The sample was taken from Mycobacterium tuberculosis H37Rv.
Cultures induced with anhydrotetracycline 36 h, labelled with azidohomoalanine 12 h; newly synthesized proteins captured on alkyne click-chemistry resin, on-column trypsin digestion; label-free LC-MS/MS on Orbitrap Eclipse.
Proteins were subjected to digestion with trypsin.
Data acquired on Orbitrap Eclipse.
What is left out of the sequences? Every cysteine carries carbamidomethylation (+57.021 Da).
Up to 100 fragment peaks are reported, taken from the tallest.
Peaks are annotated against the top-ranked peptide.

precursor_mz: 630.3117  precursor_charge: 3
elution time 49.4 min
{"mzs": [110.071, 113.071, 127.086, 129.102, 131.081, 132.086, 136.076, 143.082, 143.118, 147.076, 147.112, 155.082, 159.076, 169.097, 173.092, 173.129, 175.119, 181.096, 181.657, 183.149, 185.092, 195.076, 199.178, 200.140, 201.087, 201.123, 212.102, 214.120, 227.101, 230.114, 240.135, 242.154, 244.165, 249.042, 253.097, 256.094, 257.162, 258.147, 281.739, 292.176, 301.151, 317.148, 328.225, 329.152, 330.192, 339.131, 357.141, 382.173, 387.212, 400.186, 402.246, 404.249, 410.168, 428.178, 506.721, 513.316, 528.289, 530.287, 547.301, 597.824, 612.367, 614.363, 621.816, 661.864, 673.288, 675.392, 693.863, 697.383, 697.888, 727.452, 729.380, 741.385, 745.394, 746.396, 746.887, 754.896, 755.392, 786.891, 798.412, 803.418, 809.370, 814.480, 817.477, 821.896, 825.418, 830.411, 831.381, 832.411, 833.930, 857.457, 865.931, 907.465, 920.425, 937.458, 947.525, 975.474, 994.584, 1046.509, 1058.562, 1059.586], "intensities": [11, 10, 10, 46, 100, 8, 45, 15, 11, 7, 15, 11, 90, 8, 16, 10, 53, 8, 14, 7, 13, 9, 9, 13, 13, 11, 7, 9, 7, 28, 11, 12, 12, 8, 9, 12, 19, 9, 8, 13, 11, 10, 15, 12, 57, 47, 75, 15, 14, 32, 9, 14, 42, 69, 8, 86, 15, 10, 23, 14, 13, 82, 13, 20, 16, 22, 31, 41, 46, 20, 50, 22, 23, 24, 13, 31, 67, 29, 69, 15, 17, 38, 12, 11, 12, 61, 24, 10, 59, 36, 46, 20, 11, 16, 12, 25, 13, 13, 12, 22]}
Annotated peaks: 131.081 is a2; 132.086 is a2 isotope; 159.076 is b2; 175.119 is y1; 212.102 is b3-18; 230.114 is b3; 240.135 is int. PAA; 257.162 is y5^2; 317.148 is b4; 513.316 is y5; 614.363 is y6; 661.864 is y13-64^2; 693.863 is y13^2; 697.383 is y14-64^2; 697.888 is y14-64^2 isotope; 727.452 is y7; 729.380 is y14^2; 754.896 is y15-64^2; 786.891 is y15^2; 798.412 is y16-64^2; 814.480 is y8; 821.896 is y16-17^2; 830.411 is y16^2; 833.930 is y17-64^2; 865.931 is y17^2; 1058.562 is y10
Leading candidate: SAASDAGRDPM[Oxidation]SITPAAVR, 99%
PTMs: oxidation on M11 | Theoretical neutral mass: 1887.9109 Da | Explained intensity: 44% | Cleavages seen: 11 of 18 | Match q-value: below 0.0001 | Protein match: Phthiodiolone/phenolphthiodiolone dimycocerosates ketoreductase (Rv2951c, P9WIB7) | Location: 231-249 | Order not fixed by the main ion series: S1-A2, G7-D9, P10-M11, P15-V18